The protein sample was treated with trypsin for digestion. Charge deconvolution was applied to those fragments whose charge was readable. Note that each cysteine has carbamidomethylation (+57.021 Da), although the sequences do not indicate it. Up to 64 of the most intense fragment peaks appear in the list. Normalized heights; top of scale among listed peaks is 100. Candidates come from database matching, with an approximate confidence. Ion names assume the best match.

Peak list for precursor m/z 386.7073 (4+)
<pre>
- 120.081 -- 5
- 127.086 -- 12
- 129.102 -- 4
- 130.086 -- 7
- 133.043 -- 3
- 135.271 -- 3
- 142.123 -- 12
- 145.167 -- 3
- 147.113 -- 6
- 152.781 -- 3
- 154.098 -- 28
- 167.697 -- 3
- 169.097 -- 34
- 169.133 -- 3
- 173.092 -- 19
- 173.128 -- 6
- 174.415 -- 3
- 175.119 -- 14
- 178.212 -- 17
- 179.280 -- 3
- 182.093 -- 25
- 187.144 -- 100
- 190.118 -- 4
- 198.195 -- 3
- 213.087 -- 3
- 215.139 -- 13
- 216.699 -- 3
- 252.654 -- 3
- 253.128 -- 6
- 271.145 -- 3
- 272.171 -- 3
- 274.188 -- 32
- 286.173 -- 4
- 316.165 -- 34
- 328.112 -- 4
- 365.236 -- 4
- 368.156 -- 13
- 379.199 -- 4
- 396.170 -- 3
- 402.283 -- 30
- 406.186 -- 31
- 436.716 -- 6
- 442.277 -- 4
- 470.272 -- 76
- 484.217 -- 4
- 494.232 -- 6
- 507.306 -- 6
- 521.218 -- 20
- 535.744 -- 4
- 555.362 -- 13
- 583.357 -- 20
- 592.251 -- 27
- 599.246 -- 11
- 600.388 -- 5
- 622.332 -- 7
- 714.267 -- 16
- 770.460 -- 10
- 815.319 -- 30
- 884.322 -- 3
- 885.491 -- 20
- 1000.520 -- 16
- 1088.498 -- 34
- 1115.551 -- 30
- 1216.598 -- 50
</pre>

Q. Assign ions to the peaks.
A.
129.102,y1-H2O
130.086,y1-NH3
147.113,y1
187.144,a2
215.139,b2
402.283,y3
484.217,DDRP internal
770.460,y6
885.491,y7
1000.520,y8
1115.551,y9
1216.598,y10

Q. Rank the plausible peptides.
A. {"TIITDDDRPDVRK": 0.99}

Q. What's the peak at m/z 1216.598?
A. m/z 1216.598 is assigned as y10, that is, the last 10 residues (TDDDRPDVRK), charge 1+.

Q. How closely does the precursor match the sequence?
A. m/z (calc) = 386.7073; error = -0.1 ppm.

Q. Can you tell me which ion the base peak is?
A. The signal at m/z 187.144 corresponds to a2, namely the first 2 residues (TI), charge 1+, minus CO.

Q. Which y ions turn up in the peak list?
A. y1, y3, y6, y7, y8, y9 and y10.